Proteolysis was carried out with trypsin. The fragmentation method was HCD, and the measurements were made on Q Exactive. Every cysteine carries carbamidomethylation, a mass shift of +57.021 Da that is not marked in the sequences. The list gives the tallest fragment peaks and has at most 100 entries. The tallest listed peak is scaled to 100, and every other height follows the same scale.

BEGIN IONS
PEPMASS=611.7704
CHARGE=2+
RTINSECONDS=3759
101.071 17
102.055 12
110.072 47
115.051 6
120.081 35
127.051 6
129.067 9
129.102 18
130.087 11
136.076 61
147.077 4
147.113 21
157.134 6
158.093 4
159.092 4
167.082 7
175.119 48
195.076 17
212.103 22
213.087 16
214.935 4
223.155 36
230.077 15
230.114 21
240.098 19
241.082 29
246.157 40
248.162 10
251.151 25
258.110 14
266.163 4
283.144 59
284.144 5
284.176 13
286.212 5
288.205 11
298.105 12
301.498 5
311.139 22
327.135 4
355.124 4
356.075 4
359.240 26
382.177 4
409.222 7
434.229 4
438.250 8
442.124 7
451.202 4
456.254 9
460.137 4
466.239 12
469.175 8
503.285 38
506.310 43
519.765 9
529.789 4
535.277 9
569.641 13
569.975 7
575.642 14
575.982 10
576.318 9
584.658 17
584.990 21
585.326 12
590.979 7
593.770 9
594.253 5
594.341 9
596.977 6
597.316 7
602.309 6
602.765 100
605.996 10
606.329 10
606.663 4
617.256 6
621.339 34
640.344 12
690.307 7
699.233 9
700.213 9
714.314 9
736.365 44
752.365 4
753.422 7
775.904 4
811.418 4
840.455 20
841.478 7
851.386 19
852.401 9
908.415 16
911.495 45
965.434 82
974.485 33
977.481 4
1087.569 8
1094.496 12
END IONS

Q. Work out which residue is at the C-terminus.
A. Arginine [R].

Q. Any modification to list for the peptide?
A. Yes, the following: deamidation on N6.

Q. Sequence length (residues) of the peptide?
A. 11 residues in total.

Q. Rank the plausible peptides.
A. QEGGDN[Deamidated]DFIAR
Confidence in the match: 0.99
Could also be: nothing close

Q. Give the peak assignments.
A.
* 602.765 = prec-H2O^2
* 965.434 = y9
* 175.119 = y1
* 736.365 = y6
* 506.310 = y4
* 246.157 = y2
* 120.081 = immonium F
* 621.339 = y5
* 241.082 = b2-NH3
* 359.240 = y3
* 230.114 = a2
* 851.386 = y7
* 240.098 = b2-H2O
* 101.071 = a1
* 908.415 = y8
* 230.077 = int. GGD
* 258.110 = b2
* 298.105 = b3-NH3
* 102.055 = immonium E
* 700.213 = b7-NH3
* 469.175 = b5-H2O
* 115.051 = int. GG
* 158.093 = y1-NH3
* 355.124 = b4-NH3

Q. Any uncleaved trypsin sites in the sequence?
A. None.